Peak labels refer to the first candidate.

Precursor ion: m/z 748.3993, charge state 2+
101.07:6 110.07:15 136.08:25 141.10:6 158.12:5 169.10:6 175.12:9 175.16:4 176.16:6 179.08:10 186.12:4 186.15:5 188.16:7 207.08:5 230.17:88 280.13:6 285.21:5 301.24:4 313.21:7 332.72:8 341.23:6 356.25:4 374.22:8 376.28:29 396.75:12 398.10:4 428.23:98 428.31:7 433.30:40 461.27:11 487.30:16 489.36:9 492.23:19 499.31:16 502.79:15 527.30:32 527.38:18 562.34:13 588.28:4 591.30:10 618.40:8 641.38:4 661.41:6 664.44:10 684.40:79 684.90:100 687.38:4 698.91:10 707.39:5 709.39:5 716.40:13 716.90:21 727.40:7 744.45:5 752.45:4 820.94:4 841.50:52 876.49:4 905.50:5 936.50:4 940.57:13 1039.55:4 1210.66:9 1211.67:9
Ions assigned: {"230.17": "intact tag", "376.28": "y1", "428.23": "b2-64", "433.30": "y2", "492.23": "b2", "502.79": "y7(2+)", "527.30": "b3-64", "562.34": "y3", "591.30": "b3", "661.41": "y4", "716.40": "prec-64(2+)", "716.90": "prec-64(2+) isotope", "744.45": "y5-64", "841.50": "y6-64", "905.50": "y6", "940.57": "y7-64"}
Possible sequences:
* [TMT6plex]-M[Oxidation]DVPM[Oxidation]VEGK[TMT6plex] (confidence 0.90)
Formula: C58[13C]8H112N12[15N]2O20S2
Calculated monoisotopic mass: 1494.7828 Da
Explained intensity: 47%
Cleavages seen: 6 of 8
Neutral mass: 1494.784 Da

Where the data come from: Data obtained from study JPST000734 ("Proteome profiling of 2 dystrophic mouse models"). The sample was obtained from Mus musculus. Experimental condition: strain: C57BL/6 background; material: tibialis anterior muscle; health: mixed: healthy and Duchenne muscular dystrophy models; time: 16 weeks of age; multiplexed genotypes: wild type, mdx, mdx52 (3 mice each); fraction: IEF fraction 37. Protein cleavage by trypsin. Data were collected with HCD fragmentation on Q Exactive.